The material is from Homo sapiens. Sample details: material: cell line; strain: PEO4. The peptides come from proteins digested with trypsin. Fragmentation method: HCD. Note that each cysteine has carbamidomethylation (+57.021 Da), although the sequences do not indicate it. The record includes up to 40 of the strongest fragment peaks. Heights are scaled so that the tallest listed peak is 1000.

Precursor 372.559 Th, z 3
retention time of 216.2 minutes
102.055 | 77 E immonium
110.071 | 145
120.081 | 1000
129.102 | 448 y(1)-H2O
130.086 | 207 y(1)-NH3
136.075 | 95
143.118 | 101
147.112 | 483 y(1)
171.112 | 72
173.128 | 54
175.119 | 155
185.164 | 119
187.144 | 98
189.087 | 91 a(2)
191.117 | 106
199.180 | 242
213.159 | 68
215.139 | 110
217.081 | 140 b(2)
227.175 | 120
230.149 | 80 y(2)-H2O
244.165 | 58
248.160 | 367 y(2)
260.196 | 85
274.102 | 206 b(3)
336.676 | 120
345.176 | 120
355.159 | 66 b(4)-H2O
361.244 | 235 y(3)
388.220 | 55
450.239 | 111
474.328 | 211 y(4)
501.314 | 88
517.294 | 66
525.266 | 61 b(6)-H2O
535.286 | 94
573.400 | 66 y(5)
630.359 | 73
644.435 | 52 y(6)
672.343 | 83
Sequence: SEGVVAVLLTK
Certainty: high, 99%
Modified residues: none
Formula: C50H90N12O16
Calculated mass: 1114.6598 Da
Explained intensity: 45%
Bond coverage: 8 of 10
Protein's organism: Homo sapiens
Order taken from the database: S1-E2